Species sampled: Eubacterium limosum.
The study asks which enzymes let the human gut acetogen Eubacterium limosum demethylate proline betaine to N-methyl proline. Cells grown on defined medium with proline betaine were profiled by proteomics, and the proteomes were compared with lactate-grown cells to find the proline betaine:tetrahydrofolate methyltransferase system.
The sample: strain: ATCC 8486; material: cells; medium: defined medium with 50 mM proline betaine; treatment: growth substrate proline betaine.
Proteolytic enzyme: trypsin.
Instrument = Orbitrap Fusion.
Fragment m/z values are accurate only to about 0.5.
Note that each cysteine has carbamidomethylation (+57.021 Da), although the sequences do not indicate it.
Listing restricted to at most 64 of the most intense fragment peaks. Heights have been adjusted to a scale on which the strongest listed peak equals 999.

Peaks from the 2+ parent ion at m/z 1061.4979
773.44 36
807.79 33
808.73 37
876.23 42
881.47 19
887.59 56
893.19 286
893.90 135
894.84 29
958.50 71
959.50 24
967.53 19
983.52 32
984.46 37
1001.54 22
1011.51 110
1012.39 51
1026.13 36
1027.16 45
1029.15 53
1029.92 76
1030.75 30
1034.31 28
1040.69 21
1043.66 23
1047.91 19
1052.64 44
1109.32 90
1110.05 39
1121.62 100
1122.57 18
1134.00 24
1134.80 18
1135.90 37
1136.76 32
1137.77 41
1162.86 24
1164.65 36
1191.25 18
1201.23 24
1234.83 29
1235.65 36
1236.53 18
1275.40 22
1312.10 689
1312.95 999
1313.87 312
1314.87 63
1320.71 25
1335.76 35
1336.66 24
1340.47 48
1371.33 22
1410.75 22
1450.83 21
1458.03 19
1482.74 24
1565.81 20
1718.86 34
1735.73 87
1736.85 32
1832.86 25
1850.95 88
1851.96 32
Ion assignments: 773.44 [y7], 887.59 [y8 +N], 958.50 [y9 +A], 1121.62 [y10 +Y], 1234.83 [y11 +L], 1335.76 [y12 +T], 1482.74 [y13 +F], 1001.54 [b8], 1164.65 [b9 +Y], 1235.65 [b10 +A], 1450.83 [b12 +NT], 1565.81 [b13 +D], 1735.73 [b15 +GI], 1850.95 [b16 +D], 983.52 [b8-H2O], 984.46 [b8-NH3], 1718.86 [b15-NH3], 1832.86 [b16-H2O], 1052.64 [parent-H2O^2], 959.50 [y9 13C], 1122.57 [y10 13C], 1236.53 [b10 13C], 1336.66 [y12 13C], 1736.85 [b15 13C], 1851.96 [b16 13C]
Hits:
1) NTYNFFTLYANTDGIDPR - strong, 90%
Chemical formula: C96H136N24O31
Monoisotopic mass: 2120.9803 Da
Error: +0.4 ppm
Explained intensity: 21%
Bonds covered: 11 of 17
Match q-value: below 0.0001
Protein: Isoleucine--tRNA ligase (ileS, A0AAC9W1N0)
Residues: 653-670